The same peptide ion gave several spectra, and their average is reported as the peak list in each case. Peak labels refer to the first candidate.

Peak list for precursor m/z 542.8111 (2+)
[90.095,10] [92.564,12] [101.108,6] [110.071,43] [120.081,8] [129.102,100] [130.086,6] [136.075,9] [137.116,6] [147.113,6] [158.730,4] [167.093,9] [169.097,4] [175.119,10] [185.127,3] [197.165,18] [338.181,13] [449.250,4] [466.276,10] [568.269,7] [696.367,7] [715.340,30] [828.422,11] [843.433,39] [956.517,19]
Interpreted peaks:
175.119 → y1
338.181 → y2
568.269 → y4
715.340 → y5
828.422 → y6
956.517 → y7
101.108 → a1
120.081 → immonium F
136.075 → immonium Y
Match: KKIFTEYR
Reliability: medium, 70%
Next best: KIFTEYRK, very low, 30%
More than one sequence is compatible with the scan.

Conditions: The biological material was derived from Escherichia coli. MS2 fragmentation method: HCD.